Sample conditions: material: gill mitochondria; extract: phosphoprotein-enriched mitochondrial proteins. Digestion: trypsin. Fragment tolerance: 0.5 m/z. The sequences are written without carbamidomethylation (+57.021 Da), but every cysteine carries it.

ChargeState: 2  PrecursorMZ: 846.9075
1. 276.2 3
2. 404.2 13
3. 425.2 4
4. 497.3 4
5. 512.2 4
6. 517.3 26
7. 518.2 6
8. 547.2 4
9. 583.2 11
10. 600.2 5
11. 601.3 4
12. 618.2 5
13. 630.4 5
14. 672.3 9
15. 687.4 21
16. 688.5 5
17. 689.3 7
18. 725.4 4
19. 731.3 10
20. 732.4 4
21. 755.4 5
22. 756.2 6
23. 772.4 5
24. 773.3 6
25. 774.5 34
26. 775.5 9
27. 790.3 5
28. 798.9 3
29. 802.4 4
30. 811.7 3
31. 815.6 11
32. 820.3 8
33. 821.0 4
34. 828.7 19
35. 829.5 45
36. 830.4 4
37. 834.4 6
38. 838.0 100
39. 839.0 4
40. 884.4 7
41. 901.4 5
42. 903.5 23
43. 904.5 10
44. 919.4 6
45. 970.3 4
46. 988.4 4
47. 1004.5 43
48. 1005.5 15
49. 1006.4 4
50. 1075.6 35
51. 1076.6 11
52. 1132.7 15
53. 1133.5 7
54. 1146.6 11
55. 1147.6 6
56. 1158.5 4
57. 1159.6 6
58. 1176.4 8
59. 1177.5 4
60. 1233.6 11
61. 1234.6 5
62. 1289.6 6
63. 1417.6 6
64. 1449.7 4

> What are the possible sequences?
QDSESAATESGILQTR
Confidence in the match: 0.99

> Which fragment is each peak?
276.2 -> y2+, 404.2 -> y3+, 517.3 -> y4+, 518.2 -> y4+ iso1, 547.2 -> b5+, 600.2 -> b6-H2O+, 618.2 -> b6+, 630.4 -> y5+, 672.3 -> b7-NH3+, 687.4 -> y6+, 688.5 -> y6+ iso1, 689.3 -> b7+, 725.4 -> y14++, 772.4 -> b8-H2O+, 773.3 -> b8-NH3+, 774.5 -> y7+, 775.5 -> y7+ iso1, 790.3 -> b8+, 838.0 -> parent-H2O++, 901.4 -> b9-H2O+, 903.5 -> y8+, 904.5 -> y8+ iso1, 919.4 -> b9+, 988.4 -> b10-H2O+, 1004.5 -> y9+, 1005.5 -> y9+ iso1, 1075.6 -> y10+, 1076.6 -> y10+ iso1, 1146.6 -> y11+, 1147.6 -> y11+ iso1, 1158.5 -> b12-H2O+, 1159.6 -> b12-NH3+, 1176.4 -> b12+, 1177.5 -> b12+ iso1, 1233.6 -> y12+, 1234.6 -> y12+ iso1, 1289.6 -> b13+, 1417.6 -> b14+, 1449.7 -> y14+

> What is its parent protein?
Ubiquitin-like-conjugating enzyme ATG3 (CGI_10024759, K1R934), residues 191 to 206 (shared; other genes: 1).